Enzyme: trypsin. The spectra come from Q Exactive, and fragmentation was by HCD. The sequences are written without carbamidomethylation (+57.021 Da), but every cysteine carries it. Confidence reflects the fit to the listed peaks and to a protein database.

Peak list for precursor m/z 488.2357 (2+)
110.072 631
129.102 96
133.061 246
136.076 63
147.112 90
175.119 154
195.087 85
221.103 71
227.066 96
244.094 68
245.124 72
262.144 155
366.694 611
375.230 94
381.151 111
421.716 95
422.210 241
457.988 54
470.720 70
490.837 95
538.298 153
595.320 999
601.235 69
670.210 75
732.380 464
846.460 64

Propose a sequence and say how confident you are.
{"DQHGYISR": "near certain"}

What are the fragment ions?
595.32: y5, 110.07: Imm-H, 366.69: y6++, 732.38: y6, 422.21: y7-NH3++, 175.12: y1, 538.30: y4, 381.15: b3, 227.07: b2-NH3, 421.72: y7-H2O++, 375.23: y3, 195.09: internal HG, 245.12: y2-NH3, 601.24: b5, 244.09: b2, 136.08: Imm-Y